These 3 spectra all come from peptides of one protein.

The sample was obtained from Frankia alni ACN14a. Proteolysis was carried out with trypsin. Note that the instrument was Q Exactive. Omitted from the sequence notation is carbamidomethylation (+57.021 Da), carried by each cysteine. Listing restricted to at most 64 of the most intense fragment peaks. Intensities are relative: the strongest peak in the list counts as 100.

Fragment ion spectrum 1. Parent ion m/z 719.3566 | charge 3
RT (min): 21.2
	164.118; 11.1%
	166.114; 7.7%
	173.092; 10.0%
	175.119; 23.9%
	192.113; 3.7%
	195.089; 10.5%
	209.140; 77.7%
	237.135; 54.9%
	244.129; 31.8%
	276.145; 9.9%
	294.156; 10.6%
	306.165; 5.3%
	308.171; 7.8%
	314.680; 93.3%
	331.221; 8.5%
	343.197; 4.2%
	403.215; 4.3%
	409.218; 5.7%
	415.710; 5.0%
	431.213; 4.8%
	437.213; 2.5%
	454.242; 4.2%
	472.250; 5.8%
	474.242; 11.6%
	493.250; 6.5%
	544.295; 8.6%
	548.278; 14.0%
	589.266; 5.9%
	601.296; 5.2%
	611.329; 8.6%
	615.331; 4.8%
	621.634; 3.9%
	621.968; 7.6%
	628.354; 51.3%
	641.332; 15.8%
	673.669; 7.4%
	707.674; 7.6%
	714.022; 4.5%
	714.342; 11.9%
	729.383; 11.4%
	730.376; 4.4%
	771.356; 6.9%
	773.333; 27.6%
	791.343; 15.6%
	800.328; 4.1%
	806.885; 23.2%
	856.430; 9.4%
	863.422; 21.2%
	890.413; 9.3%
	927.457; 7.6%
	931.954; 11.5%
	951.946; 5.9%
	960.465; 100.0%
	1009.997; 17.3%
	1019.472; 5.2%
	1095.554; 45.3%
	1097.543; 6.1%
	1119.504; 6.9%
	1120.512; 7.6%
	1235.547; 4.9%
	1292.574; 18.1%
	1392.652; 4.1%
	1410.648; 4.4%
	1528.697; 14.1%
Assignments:
y(1) +R: 175.119
y(2) +R: 331.221
y(2)(2+): 166.114
y(5) +PAE: 628.354
y(5)(2+): 314.680
y(7)(2+) +SD: 415.710
y(10)(2+) +LEE: 601.296
y(12)(2+) +PE: 714.342
y(13)(2+) +N: 771.356
y(14)(2+) +A: 806.885
y(15)(2+) +L: 863.422
y(16)(2+) +H: 931.954
y(16)(3+): 621.634
y(17)(2+) +G: 960.465
y(18)(2+) +V: 1009.997
y(18)(3+): 673.669
b(2) +HV: 237.135
b(3) +G: 294.156
b(4) +H: 431.213
b(5) +L: 544.295
b(6) +A: 615.331
b(6)(2+): 308.171
b(7) +N: 729.383
b(14): 1528.697
y(5)-17: 611.329
y(5)-17(2+): 306.165
y(12)-17: 1410.648
y(17)-17(2+): 951.946
b(3)-18: 276.145
a(2): 209.140
GH internal: 195.089
PAER internal: 454.242
y(16)(3+) 13C: 621.968
Peptide matches:
- HVGHLANPELEESDPAERR	confident, 99%

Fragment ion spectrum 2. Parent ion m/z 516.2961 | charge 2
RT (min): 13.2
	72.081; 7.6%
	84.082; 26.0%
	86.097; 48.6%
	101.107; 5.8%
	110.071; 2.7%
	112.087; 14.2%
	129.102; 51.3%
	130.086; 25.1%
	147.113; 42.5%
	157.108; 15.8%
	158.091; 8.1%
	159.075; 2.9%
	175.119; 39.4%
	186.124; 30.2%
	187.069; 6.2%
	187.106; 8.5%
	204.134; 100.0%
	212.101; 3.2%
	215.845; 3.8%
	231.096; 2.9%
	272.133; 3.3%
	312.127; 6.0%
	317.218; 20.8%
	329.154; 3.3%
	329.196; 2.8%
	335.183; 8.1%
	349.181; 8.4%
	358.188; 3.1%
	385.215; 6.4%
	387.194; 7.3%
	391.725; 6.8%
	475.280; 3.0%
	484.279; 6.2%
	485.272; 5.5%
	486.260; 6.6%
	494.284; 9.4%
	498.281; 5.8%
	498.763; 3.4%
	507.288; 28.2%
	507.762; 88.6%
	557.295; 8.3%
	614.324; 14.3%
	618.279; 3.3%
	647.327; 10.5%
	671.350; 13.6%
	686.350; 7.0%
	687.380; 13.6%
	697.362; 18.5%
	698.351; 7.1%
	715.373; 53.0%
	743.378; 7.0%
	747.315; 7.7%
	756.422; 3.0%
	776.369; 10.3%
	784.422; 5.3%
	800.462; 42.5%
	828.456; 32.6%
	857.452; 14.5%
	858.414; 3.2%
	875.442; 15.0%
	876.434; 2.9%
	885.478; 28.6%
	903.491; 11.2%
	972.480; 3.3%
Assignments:
y(1) +K: 147.113
y(2) +G: 204.134
y(3) +L: 317.218
y(5) +GT: 475.280
b(3) +RTE: 387.194
b(4) +V: 486.260
b(5) +A: 557.295
b(6) +G: 614.324
b(7) +T: 715.373
b(7)(2+): 358.188
b(8) +L: 828.456
b(9) +G: 885.478
y(1)-18: 129.102
y(1)-17: 130.086
y(2)-18: 186.124
y(2)-17: 187.106
y(8)-18: 756.422
b(7)-18: 697.362
b(7)-17: 698.351
b(7)-18(2+): 349.181
a(7): 687.380
a(8): 800.462
precursor-18(2+): 507.288
GT internal: 159.075
TE internal: 231.096
imm(V): 72.081
imm(K-17): 84.082
imm(L/I): 86.097
imm(K): 101.107
imm(R-17): 112.087
Peptide matches:
- RTEVAGTLGK	confident, 99%

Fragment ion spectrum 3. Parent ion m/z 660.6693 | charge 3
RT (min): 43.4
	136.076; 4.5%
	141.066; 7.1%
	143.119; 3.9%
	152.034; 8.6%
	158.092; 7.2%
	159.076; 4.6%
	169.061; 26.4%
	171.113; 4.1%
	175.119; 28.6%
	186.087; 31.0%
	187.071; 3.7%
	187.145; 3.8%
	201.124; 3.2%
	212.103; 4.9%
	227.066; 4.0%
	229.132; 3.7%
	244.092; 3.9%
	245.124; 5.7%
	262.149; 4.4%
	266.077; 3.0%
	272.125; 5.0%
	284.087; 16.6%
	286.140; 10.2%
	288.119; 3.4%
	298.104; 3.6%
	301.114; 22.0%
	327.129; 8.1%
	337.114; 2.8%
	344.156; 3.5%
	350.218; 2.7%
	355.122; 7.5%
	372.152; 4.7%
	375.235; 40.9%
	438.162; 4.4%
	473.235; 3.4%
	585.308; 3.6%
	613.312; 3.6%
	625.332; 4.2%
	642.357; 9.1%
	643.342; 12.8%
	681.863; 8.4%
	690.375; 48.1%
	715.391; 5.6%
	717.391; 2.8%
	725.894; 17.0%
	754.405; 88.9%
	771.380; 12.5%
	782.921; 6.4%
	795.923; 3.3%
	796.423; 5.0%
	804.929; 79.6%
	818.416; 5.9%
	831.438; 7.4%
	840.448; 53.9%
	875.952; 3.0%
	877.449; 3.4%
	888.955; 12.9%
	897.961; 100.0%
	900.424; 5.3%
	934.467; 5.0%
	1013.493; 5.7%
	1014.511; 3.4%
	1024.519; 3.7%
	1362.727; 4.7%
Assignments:
y(1) +R: 175.119
y(5): 613.312
y(7) +GT: 771.380
y(8) +E: 900.424
y(10)(2+) +RL: 585.308
y(12)(2+) +PL: 690.375
y(13)(2+) +A: 725.894
y(14)(2+) +G: 754.405
y(15)(2+) +T: 804.929
y(16)(2+) +A: 840.448
y(17)(2+) +D: 897.961
b(2) +GQ: 186.087
b(3) +D: 301.114
b(4) +A: 372.152
y(2)-17: 229.132
y(12)-17: 1362.727
y(12)-17(2+): 681.863
y(15)-18(2+): 795.923
y(15)-17(2+): 796.423
y(16)-18(2+): 831.438
y(17)-18(2+): 888.955
b(2)-17: 169.061
b(3)-17: 284.087
b(4)-17: 355.122
a(2): 158.092
a(4): 344.156
TG-18 internal: 141.066
TG internal: 159.076
DA internal: 187.071
QD internal: 244.092
DAT internal: 288.119
imm(Y): 136.076
Peptide matches:
- GQDATGAPLRLEGTGYFAR	confident, 99%

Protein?
Peptide deformylase (def, Q0RUN7).

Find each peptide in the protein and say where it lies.
HVGHLANPELEESDPAERR (110-128), GQDATGAPLRLEGTGYFAR (156-174), RTEVAGTLGK (215-224).

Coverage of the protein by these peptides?
48 of 224 amino acid residues (21%).